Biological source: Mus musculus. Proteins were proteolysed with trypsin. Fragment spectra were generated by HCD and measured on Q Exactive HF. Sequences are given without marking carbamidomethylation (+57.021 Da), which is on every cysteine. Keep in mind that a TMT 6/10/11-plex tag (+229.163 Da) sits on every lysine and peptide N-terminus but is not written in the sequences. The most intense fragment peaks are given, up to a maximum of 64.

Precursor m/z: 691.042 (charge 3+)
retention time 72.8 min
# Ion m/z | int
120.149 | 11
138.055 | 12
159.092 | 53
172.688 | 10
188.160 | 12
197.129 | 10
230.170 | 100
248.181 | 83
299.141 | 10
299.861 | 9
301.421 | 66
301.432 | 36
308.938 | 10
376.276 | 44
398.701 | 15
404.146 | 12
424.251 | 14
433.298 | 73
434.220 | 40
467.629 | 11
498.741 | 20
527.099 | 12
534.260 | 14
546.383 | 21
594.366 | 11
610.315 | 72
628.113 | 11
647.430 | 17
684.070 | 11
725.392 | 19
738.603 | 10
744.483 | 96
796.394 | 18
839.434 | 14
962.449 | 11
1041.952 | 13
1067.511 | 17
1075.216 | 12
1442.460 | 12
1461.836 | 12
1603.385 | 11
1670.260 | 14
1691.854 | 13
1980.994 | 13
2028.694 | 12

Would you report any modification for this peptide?
Yes. The peptide carries the following: oxidation on M9.

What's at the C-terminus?
Lysine [K].

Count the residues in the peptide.
Length: 15 residues.

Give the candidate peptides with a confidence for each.
GHGEWAEAM[+15.9949]LPTLGK
Posterior probability: 99%
Other contenders: -

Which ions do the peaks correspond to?
- 230.17: tag ion
- 744.48: y5
- 433.30: y2
- 610.32: b4
- 159.09: immonium W
- 376.28: y1
- 434.22: b6 2+
- 546.38: y3
- 498.74: b7 2+
- 796.39: b5
- 647.43: y4
- 1067.51: b8
- 398.70: b5 2+
- 424.25: b2
- 534.26: b8 2+

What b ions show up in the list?
b2, b4, b5, b6, b7 and b8.